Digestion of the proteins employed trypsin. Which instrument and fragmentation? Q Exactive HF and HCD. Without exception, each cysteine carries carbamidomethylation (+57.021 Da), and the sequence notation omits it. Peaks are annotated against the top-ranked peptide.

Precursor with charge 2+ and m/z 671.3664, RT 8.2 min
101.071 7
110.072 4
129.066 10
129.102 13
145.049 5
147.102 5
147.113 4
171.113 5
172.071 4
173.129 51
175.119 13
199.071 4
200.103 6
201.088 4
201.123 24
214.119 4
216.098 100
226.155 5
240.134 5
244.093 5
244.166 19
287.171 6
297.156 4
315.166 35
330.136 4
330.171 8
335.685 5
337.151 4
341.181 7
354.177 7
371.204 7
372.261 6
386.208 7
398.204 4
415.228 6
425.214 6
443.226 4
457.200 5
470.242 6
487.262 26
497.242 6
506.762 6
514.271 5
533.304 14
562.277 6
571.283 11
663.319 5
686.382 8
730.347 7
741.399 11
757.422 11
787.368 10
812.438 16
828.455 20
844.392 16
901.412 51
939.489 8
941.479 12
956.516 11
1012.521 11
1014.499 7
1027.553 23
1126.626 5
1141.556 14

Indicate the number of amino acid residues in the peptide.
Residues: 13.

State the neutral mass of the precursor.
1340.718 Da, obtained as 2 × (m/z − 1.00728).

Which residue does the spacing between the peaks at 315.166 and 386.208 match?
Observed 71.042, residue mass 71.037, matched to alanine (A).

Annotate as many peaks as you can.
y(1) +K 147.113 | y(2) +P 244.166 | y(3) +K 372.261 | y(6) +ANE 686.382 | y(7) +A 757.422 | y(8) +A 828.455 | y(9) +Q 956.516 | y(10) +A 1027.553 | y(11) +V 1126.626 | b(2) +TN 216.098 | b(3) +V 315.166 | b(4) +A 386.208 | y(1)-18 129.102 | y(2)-18 226.155 | y(9)-17 939.489 | b(2)-17 199.071 | b(3)-18 297.156 | a(3) 287.171 | internal AAA 214.119 | internal ANEK 443.226 | imm Q 101.071

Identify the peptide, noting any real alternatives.
TNVAQAAANEKPK - strong, 90%

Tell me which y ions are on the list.
y1, y2, y3, y6, y7, y8, y9, y10 and y11.